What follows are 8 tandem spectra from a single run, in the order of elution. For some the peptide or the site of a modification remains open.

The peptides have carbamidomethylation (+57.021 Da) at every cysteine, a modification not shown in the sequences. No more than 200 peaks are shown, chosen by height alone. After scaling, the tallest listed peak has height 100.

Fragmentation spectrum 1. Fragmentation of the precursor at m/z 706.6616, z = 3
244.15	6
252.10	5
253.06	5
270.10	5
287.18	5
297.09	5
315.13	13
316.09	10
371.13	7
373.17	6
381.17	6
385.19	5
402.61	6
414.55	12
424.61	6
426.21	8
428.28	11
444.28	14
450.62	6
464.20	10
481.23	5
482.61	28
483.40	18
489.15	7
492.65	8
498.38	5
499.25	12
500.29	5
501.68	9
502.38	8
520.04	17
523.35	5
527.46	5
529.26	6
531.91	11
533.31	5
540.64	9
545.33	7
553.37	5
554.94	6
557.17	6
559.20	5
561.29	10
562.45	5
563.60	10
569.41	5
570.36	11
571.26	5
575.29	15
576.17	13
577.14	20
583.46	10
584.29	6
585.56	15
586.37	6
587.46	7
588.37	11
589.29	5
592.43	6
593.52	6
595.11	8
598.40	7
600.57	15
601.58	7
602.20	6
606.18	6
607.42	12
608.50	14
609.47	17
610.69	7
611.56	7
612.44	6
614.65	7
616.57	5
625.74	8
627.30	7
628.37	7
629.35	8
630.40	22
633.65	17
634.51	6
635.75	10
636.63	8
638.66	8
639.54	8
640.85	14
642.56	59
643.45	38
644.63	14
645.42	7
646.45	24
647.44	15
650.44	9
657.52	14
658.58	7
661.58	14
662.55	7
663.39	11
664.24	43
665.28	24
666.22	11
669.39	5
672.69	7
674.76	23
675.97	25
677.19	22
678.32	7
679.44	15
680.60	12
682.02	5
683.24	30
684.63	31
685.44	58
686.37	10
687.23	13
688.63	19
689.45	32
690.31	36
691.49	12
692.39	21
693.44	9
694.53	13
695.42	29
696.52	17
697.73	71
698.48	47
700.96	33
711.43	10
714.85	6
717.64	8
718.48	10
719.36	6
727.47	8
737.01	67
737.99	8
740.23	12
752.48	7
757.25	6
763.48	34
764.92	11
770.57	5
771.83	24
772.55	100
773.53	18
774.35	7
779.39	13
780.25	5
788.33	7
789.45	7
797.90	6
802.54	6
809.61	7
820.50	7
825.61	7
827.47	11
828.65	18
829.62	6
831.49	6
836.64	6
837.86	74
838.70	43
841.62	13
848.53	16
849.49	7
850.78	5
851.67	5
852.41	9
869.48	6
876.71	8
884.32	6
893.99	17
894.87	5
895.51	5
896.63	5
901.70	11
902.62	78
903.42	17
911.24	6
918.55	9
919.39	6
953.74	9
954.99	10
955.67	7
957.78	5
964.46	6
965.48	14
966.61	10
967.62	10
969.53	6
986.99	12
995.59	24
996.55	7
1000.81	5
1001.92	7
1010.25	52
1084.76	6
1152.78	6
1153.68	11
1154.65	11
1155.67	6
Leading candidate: AGGEEMAAALHDHHELWSR isolated at M+1
Certainty: confident
Mods: none
Cleavages seen: 9 of 18
From protein: DNA repair protein RecN (H641_02538, U1FEQ8)
Residues: 156-174
Order taken from the database: A1-E4, L10-D12, L16-R19
Ions assigned: 837.86 is y14++; 690.31 is y5+; 700.96 is y11++; 771.83 is y13++; 575.29 is b6+; 444.28 is b5+ or y10+++; 315.13 is b4+; 691.49 is y5+ isotope; 827.47 is y6+; 561.29 is y4+; 788.33 is b9+; 964.46 is y7+; 562.45 is y4+ isotope

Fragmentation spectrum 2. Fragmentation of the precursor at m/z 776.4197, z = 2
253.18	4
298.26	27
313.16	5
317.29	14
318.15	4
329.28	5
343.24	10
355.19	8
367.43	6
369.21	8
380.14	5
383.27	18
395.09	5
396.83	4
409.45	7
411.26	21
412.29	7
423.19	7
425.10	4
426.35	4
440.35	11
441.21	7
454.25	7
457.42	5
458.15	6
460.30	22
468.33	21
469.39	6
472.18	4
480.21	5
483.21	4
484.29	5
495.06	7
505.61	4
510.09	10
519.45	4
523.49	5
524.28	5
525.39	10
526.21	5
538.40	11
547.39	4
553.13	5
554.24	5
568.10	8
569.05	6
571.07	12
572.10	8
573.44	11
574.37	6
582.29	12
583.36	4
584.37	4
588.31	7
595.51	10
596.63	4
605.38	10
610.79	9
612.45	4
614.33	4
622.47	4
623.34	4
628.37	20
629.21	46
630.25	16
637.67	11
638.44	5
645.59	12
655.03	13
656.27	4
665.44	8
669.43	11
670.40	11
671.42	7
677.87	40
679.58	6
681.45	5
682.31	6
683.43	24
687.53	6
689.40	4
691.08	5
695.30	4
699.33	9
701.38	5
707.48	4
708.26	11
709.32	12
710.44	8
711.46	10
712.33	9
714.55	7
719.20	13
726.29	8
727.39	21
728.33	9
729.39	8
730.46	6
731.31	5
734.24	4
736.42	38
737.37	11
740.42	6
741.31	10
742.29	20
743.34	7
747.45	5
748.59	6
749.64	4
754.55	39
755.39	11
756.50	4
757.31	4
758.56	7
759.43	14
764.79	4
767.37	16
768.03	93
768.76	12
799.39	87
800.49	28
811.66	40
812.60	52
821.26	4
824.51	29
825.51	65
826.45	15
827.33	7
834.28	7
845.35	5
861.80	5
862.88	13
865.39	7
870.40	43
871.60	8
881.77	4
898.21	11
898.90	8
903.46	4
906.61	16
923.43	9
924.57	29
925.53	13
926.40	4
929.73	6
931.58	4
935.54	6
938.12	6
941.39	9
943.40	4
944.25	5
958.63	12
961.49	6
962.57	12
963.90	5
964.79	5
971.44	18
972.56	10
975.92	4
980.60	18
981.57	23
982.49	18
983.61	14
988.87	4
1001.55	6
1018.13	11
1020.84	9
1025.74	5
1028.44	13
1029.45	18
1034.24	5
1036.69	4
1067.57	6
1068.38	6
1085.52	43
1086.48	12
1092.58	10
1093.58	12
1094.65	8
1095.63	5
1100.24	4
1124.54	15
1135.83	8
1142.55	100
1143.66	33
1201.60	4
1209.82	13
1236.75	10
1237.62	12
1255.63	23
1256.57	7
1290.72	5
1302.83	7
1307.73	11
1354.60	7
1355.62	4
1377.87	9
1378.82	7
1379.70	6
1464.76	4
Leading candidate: DVGADLGVGGHLTALR isolated at M+1
Certainty: probable
Mods: none
Cleavages seen: 7 of 15
From protein: tRNA pseudouridine synthase B (truB, U1GB22)
Residues: 185-200
Order taken from the database: D1-A4, G9-H11, T13-R16
Ions assigned: 824.51 is y8+; 460.30 is y4+; 727.39 is b8+; 628.37 is b7+; 980.60 is y10+; 1093.58 is y11+; 709.32 is b8-H2O+; 962.57 is y10-H2O+; 573.44 is y5+; 440.35 is b5-H2O+; 343.24 is b4+; 923.43 is y9+; 728.33 is b8+ isotope; 1094.65 is y11+ isotope; 458.15 is b5+

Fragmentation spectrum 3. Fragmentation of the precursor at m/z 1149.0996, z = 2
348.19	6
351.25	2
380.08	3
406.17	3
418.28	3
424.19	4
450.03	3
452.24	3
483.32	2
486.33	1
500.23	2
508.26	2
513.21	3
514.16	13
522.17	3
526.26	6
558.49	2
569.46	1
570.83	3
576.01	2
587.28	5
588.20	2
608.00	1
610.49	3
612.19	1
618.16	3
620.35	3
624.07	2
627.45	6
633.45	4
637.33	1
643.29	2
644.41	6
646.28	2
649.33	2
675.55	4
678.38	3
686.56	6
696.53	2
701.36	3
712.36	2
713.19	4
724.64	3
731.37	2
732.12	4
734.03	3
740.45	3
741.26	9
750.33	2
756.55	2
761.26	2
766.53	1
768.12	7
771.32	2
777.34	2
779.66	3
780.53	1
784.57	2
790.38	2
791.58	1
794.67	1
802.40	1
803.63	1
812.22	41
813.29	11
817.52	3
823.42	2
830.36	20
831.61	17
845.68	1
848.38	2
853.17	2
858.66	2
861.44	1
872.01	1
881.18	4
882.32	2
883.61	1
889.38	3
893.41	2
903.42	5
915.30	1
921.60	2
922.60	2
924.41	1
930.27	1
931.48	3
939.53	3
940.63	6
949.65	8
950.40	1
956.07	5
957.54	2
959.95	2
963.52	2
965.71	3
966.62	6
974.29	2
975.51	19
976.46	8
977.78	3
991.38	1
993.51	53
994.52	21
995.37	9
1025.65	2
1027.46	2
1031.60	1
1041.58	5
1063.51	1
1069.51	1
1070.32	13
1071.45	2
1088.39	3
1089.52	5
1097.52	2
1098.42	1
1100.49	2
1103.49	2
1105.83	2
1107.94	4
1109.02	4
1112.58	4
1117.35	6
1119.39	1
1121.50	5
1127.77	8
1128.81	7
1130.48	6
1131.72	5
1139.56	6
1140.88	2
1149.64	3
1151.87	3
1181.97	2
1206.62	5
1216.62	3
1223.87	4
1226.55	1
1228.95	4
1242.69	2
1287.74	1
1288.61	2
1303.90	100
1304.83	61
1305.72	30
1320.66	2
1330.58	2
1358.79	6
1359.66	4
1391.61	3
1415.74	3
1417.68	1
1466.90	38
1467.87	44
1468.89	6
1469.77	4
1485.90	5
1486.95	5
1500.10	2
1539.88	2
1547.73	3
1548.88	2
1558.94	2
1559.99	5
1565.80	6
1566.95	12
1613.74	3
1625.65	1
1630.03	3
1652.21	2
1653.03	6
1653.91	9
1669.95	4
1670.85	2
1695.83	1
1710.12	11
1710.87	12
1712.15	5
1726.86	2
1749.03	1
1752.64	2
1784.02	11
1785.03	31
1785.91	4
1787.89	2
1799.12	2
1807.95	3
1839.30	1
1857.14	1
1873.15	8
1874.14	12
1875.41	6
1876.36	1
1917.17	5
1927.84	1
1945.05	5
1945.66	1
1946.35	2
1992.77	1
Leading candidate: TGGHAYGSVYPGPIGAALNPQLR isolated at M+1
Certainty: likely
Competing matches: TGGHAYGSVYPGPIGAALN[+0.9840]PQLR (unlikely); TGGHAYGSVYPGPIGAALNPQ[+0.9840]LR (unlikely)
Deamidation and a 13C precursor both add about 1 Da.
Ions assigned under the best match: 1303.90 is y13+; 1304.83 is y13+ isotope; 993.51 is b10+; 1467.87 is b16-H2O+; 1466.90 is y14+; 994.52 is b10+ isotope; 830.36 is b9+; 975.51 is b10-H2O+; 1874.14 is y18+ isotope; 1784.02 is b19+; 1710.12 is y17+; 1873.15 is y18+; 976.46 is b10-H2O+ isotope; 1653.03 is y16+; 644.41 is b7+; 1468.89 is b16-H2O+ isotope; 627.45 is y5+; 587.28 is b6+; 1485.90 is b16+; 1669.95 is b18+; 610.49 is y5-NH3+; 588.20 is b6+ isotope; 922.60 is y9-NH3+; 1670.85 is b18+ isotope; 731.37 is b8+

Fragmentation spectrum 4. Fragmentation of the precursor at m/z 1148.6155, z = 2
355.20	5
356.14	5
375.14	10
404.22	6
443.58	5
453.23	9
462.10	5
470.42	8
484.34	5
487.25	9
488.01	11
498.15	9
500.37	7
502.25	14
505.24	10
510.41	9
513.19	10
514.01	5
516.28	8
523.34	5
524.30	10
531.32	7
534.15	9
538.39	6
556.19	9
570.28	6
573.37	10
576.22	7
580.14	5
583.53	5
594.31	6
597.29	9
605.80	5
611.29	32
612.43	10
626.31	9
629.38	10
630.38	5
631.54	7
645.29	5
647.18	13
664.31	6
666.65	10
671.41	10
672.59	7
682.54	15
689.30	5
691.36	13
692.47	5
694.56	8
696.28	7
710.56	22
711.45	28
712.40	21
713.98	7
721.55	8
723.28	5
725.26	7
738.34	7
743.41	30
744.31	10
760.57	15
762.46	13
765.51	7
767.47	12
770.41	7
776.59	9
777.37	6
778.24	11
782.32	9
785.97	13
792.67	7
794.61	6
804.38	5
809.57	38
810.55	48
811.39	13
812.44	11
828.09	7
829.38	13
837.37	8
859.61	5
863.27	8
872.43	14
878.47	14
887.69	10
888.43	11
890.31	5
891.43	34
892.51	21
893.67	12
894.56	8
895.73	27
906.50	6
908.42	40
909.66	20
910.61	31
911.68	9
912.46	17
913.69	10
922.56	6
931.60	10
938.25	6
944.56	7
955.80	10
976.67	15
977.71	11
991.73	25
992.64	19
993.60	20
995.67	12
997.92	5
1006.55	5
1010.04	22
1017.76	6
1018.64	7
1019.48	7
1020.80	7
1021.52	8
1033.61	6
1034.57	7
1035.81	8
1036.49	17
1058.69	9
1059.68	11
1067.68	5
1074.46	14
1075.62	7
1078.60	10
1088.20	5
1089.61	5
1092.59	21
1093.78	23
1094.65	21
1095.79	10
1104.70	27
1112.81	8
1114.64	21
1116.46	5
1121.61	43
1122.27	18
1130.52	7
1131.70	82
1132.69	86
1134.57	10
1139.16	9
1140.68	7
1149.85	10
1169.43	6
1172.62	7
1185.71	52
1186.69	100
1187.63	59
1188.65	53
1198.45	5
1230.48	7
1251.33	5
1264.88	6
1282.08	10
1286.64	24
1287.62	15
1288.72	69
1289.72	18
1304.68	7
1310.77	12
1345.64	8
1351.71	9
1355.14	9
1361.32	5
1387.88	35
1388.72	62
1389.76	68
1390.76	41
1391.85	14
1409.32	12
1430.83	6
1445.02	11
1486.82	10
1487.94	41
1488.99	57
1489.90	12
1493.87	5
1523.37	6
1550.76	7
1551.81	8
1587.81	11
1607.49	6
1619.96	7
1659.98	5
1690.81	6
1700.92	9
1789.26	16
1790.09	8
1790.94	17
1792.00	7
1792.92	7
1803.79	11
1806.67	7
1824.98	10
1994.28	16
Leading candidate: VPTAEVLVVTTPQQAASEVAER isolated at M+1
Certainty: likely
Ions assigned: 1185.71 is y11+; 908.42 is b9+; 809.57 is b8+; 1387.88 is y13+; 991.73 is b10-H2O+; 1286.64 is y12+; 710.56 is b7+; 992.64 is b10-H2O+ isotope; 1287.62 is y12+ isotope; 682.54 is a7+; 375.14 is y3+; 1486.82 is y14+; 1139.16 is precursor-H2O++; 597.29 is b6+; 498.15 is b5+; 470.42 is a5+

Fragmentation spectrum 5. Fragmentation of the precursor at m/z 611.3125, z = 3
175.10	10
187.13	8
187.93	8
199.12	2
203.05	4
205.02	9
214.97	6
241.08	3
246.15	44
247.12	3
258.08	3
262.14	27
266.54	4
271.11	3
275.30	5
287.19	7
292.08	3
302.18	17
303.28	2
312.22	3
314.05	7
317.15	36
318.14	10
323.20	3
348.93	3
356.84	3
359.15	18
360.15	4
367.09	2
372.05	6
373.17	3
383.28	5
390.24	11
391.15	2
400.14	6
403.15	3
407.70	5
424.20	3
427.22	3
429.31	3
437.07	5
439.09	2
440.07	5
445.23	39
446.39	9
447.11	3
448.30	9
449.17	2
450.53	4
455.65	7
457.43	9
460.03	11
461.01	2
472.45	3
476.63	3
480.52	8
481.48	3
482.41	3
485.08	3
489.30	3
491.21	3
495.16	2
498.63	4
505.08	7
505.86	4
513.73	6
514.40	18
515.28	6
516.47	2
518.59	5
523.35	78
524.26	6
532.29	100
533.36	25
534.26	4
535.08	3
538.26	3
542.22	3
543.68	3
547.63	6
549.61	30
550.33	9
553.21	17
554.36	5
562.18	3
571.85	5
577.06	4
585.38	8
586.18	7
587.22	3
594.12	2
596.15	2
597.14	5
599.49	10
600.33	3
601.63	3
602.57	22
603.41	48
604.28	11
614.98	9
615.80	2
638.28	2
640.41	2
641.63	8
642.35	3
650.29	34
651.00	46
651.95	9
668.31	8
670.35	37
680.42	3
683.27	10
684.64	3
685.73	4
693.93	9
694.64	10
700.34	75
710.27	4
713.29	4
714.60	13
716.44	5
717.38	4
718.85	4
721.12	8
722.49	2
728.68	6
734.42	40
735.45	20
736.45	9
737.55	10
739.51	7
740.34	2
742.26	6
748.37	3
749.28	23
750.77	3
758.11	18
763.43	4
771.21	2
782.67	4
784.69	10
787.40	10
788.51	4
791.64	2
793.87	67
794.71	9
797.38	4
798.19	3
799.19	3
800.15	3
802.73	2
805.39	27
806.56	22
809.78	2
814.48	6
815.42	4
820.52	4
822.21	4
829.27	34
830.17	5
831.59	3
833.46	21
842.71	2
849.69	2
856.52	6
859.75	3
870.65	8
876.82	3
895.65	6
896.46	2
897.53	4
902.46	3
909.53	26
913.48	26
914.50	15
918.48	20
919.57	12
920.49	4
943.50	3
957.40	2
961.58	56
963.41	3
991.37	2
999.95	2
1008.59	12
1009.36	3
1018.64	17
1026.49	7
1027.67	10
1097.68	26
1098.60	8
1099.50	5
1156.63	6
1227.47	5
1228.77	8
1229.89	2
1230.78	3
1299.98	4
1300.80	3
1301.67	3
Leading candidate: WATPEQTVIAMASQAAR isolated at M+1
Certainty: confident
Mods: none
Cleavages seen: 12 of 16
Order taken from the database: W1-A2, P4-Q6, T7-V8
Ions assigned: 532.29 is y5+; 793.87 is b15++; 603.41 is y6+; 246.15 is y2+; 734.42 is y7+; 445.23 is y4+; 317.15 is y3+; 829.27 is b16++; 650.29 is b12++; 549.61 is b10++; 805.39 is y8+; 913.48 is b8+; 1097.68 is b10+; 533.36 is y5+ isotope; 918.48 is y9+; 735.45 is y7+ isotope; 359.15 is b3+; 758.11 is b14++; 302.18 is y6++; 914.50 is b8+ isotope; 919.57 is y9+ isotope; 460.03 is y9++; 604.28 is y6+ isotope; 175.10 is y1+; 787.40 is y15++ or y8-H2O+; 448.30 is b8-H2O++; 446.39 is y4+ isotope; 693.93 is b13++; 457.43 is b8++; 614.98 is b11++ or y12-H2O++; 585.38 is b5+ or y6-H2O+; 1098.60 is b10+ isotope; 1026.49 is b9+; 713.29 is b6+; 360.15 is b3+ isotope; 258.08 is b2+

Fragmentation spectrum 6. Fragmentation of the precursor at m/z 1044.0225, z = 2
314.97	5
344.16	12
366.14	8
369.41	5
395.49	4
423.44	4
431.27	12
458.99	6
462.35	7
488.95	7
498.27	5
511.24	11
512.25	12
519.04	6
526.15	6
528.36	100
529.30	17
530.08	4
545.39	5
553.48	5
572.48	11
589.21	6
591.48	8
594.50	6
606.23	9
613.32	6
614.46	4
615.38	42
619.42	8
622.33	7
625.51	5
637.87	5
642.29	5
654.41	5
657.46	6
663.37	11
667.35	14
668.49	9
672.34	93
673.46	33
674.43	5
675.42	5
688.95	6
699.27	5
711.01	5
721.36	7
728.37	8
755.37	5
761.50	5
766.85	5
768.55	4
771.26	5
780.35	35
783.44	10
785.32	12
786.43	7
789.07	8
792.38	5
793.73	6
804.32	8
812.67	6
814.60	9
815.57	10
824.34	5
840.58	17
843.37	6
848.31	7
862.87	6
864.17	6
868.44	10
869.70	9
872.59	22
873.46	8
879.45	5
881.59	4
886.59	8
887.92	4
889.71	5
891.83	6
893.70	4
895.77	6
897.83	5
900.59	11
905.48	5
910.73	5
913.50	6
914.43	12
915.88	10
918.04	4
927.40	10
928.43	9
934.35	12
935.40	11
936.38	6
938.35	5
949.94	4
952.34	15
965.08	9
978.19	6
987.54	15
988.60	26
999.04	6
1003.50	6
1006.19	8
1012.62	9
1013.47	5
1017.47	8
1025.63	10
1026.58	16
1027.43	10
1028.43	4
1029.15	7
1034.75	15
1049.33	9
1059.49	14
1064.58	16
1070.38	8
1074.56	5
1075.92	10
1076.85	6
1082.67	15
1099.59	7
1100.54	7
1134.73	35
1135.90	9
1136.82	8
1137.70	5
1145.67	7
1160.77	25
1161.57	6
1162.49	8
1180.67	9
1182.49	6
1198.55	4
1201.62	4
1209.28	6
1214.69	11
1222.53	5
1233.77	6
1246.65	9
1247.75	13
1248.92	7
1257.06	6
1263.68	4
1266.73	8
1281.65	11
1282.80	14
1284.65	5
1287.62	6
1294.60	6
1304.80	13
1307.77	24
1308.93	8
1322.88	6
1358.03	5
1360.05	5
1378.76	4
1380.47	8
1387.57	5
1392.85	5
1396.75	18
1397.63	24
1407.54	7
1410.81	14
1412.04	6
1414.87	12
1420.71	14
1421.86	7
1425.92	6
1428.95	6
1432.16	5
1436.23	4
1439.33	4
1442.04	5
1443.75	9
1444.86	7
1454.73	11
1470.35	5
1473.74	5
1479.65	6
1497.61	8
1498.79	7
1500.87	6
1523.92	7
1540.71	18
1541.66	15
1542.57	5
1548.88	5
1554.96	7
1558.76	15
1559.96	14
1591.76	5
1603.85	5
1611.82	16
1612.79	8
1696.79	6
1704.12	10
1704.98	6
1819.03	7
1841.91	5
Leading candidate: FLTINSEFFDSLGSPGGAAR isolated at M+1
Certainty: confident
Mods: none
Cleavages seen: 11 of 19
From protein: Ferredoxin (H641_07597, U1GBT8)
Residues: 68-87
Order taken from the database: F1-I4, N5-S6, G16-R20
Ions assigned: 528.36 is y6+; 672.34 is y8+; 615.38 is y7+; 1134.73 is y12+; 673.46 is y8+ isotope; 1397.63 is b12-NH3+; 872.59 is y10+; 1396.75 is b12-H2O+; 1540.71 is b14-H2O+; 529.30 is y6+ isotope; 1611.82 is y16+; 1082.67 is b9-NH3+; 987.54 is y11+; 1541.66 is b14-H2O+ isotope; 1034.75 is precursor-H2O++; 952.34 is b8+; 1558.76 is b14+; 1410.81 is y14+; 431.27 is y5+; 785.32 is y9+; 344.16 is b3-H2O+; 1414.87 is b12+; 1214.69 is b10+; 1281.65 is y13+; 511.24 is y6-NH3+; 1454.73 is b13-NH3+; 572.48 is b5-NH3+; 1135.90 is y12+ isotope; 1612.79 is y16+ isotope; 873.46 is y10+ isotope; 1099.59 is b9+; 786.43 is y9+ isotope; 1100.54 is b9+ isotope; 654.41 is y8-H2O+; 1284.65 is b11-NH3+; 1263.68 is y13-H2O+

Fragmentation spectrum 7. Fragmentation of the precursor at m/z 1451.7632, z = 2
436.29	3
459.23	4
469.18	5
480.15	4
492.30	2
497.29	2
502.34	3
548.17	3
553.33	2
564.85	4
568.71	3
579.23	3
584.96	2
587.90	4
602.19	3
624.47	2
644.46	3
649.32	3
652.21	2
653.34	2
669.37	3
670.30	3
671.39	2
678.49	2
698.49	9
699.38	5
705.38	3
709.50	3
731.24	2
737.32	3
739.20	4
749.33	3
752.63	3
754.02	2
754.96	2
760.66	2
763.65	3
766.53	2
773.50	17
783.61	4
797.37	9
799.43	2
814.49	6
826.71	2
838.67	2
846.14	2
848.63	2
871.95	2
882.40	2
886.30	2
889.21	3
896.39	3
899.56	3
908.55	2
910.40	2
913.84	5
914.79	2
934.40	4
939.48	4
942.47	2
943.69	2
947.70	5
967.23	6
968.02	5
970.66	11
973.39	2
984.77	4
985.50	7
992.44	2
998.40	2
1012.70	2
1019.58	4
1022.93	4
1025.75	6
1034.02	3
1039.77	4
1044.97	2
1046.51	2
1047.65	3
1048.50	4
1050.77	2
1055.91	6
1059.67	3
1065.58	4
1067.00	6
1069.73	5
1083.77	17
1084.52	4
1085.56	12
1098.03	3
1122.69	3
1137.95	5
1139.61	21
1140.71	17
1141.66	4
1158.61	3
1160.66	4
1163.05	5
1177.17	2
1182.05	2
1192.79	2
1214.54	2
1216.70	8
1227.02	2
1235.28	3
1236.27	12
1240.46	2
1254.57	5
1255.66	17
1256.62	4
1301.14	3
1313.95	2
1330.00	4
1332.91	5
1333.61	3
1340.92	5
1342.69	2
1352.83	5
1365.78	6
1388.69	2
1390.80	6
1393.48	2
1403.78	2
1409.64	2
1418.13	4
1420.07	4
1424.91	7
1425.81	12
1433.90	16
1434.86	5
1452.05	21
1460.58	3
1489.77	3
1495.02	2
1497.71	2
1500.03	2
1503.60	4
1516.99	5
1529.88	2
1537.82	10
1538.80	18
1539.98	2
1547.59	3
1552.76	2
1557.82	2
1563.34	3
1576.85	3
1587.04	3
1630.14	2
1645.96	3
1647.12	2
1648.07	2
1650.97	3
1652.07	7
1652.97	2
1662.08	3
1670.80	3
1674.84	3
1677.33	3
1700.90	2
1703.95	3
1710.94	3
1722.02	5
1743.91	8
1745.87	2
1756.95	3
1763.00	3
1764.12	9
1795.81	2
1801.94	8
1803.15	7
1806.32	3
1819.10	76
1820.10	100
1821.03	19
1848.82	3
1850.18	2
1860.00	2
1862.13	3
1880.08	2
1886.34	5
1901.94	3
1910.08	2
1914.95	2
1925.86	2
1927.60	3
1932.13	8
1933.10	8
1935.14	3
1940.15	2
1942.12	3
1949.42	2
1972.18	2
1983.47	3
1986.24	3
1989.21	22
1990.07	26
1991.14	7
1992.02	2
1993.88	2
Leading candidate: AFVNPGEVVGLPAILGIDNHDEVLADAR isolated at M+1
Certainty: probable
Competing matches: AFVNPGEVVGLPAILGIDN[+0.9840]HDEVLADAR (unlikely)
Deamidation and a 13C precursor both add about 1 Da.
Mods: none
Cleavages seen: 10 of 27
Order taken from the database: A1-V8, L15-D18, N19-D21, V23-R28
Ions assigned under the best match: 1820.10 is y17+ isotope; 1819.10 is y17+; 1990.07 is y19+ isotope; 1989.21 is y19+; 1139.61 is y10+; 1083.77 is b11+; 773.50 is y7+; 1140.71 is y10+ isotope; 970.66 is b10+; 1537.82 is y14+; 698.49 is b7-NH3+; 797.37 is b8-NH3+; 1801.94 is y17-NH3+; 1932.13 is y18+; 1933.10 is y18+ isotope; 814.49 is b8+; 699.38 is b7-NH3+ isotope; 1516.99 is b16-H2O+; 1722.02 is y16+; 644.46 is y6+; 1122.69 is y10-NH3+; 1763.00 is b18+; 1650.97 is y15+; 1703.95 is y16-H2O+; 1630.14 is b17-H2O+; 1972.18 is y19-NH3+

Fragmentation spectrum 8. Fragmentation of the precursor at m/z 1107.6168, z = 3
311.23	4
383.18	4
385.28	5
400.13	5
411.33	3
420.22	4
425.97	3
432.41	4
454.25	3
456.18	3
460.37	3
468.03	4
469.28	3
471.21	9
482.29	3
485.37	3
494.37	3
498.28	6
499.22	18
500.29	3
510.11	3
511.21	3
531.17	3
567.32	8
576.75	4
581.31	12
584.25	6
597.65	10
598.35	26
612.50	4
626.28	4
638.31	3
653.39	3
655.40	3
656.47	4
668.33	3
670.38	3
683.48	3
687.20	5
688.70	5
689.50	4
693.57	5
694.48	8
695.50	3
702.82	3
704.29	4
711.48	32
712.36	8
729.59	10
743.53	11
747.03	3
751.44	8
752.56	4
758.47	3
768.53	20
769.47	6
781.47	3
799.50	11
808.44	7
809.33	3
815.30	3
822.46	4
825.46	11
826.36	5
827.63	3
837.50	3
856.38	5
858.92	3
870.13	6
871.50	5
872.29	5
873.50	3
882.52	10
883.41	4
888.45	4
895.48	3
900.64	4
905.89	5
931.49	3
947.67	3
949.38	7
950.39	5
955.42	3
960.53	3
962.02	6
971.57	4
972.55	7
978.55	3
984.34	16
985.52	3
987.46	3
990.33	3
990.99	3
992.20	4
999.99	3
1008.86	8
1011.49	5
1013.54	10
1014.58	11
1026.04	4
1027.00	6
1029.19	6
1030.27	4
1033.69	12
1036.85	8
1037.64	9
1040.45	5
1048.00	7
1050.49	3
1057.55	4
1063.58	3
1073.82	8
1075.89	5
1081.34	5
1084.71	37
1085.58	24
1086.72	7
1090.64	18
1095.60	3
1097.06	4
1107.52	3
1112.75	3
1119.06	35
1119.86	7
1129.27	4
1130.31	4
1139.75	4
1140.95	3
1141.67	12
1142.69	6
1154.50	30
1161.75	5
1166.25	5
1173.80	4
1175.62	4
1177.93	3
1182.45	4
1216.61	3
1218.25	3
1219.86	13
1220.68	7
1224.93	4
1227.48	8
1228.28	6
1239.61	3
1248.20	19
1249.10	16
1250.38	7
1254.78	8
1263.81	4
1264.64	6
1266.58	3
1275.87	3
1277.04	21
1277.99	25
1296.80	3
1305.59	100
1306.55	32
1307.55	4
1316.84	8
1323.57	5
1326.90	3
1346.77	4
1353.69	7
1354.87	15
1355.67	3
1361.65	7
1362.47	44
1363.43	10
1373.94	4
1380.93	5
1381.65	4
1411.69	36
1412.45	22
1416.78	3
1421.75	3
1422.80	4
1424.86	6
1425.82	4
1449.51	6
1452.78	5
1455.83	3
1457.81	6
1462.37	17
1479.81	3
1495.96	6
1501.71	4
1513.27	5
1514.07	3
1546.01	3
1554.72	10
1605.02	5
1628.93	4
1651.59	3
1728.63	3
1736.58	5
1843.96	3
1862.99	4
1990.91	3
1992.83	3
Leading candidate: NVDAVVIGGGMAGLVAAWQLTQ[+0.9840]AGLKPVLVESR
Certainty: unlikely
Competing matches: NVDAVVIGGGMAGLVAAWQ[+0.9840]LTQAGLKPVLVESR (unlikely); NVDAVVIGGGMAGLVAAWQLTQAGLKPVLVESR isolated at M+1 (unlikely)
Deamidation and a 13C precursor both add about 1 Da.
Ions assigned under the best match: 1305.59 is y26++; 1362.47 is y27++; 1084.71 is b12+; 1411.69 is y28++; 1119.06 is y21++; 711.48 is b7+; 1154.50 is y22++; 598.35 is b6+; 1085.58 is b12+ isotope; 1277.04 is y25++; 768.53 is b8+; 499.22 is b5+; 1090.64 is y20++; 1141.67 is b13+; 581.31 is b6-NH3+; 825.46 is b9+; 799.50 is y7+; 882.52 is b10+; 1013.54 is b11+; 1554.72 is y31++; 712.36 is b7+ isotope; 1036.85 is y31+++; 1254.78 is b14+; 751.44 is b8-NH3+; 694.48 is b7-NH3+; 769.47 is b8+ isotope; 1495.96 is b17+; 1424.86 is b16+; 1142.69 is b13+ isotope; 826.36 is b9+ isotope; 311.23 is b3-H2O+; 883.41 is b10+ isotope; 752.56 is b8-NH3+ isotope; 1425.82 is b16+ isotope; 695.50 is b7-NH3+ isotope; 500.29 is b5+ isotope

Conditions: The sample originates from Cutibacterium granulosum DSM 20700. The protease here was trypsin. Spectra were recorded on Orbitrap Fusion Lumos using CID fragmentation. Low-resolution MS/MS; allow 0.5 m/z on fragment masses.